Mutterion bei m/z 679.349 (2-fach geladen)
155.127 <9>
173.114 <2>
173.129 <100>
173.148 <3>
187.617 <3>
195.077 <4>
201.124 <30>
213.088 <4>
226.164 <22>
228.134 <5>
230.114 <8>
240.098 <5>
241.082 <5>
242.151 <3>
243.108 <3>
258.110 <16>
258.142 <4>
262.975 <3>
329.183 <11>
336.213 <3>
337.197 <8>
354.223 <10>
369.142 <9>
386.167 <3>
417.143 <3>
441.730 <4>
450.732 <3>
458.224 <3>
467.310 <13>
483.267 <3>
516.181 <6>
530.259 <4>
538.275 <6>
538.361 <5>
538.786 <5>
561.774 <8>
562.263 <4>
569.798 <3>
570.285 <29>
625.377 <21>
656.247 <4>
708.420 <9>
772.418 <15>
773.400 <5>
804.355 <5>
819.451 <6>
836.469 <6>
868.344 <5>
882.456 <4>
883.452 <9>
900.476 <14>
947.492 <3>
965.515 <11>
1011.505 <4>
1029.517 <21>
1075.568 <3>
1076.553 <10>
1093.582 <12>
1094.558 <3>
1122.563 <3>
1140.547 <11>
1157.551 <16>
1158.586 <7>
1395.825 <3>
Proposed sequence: TVQEQM(ox)SALQAK(+8)
Assignment confidence: 0.99
Elemental formula: C49[13C]6H96N14[15N]2O21S
Monoisotopic mass: 1356.6799 Da
Share of listed intensity explained: 71%
Cleavages seen: 9 of 11
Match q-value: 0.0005
Species: Homo sapiens
Neutral mass: 1356.683 Da
Fragment ions: 173.129 -> a2, 201.124 -> b2, 570.285 -> y10-18(2+), 226.164 -> y2, 625.377 -> y6, 1029.517 -> y9, 258.110 -> internal QE, 772.418 -> y7, 900.476 -> y8, 467.310 -> y4, 1093.582 -> y10-64, 329.183 -> b3, 965.515 -> y9-64, 1140.547 -> y10-17, 354.223 -> y3, 155.127 -> y1, 883.452 -> y8-17, 337.197 -> y3-17, 230.114 -> internal QE-28, 836.469 -> y8-64, 240.098 -> internal QE-18, 228.134 -> internal VQ, 1011.505 -> y9-18, 882.456 -> y8-18, 441.730 -> y8-18(2+), 386.167 -> internal QEQ, 336.213 -> y3-18, 458.224 -> b4, 242.151 -> internal LQ

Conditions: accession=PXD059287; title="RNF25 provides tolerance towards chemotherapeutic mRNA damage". Sample organism: Homo sapiens. SILAC HAP1 lysates (RIPA, 500 mM NaCl, sonication) pooled 1:1:1, acetone precipitated, trypsin digested; diGly antibody or TiO2 enrichment, SCX fractionation, StageTips; nanoLC C18 55 cm, DDA top15 HCD on Orbitrap. Recorded for this sample: strain: HAP1; material: cells; dose: 5 µM; time: 4 hours; extract: diGly (ubiquitin remnant) peptide enrichment. Proteolysis was carried out with trypsin. Instrument and fragmentation method: Q Exactive Plus, HCD.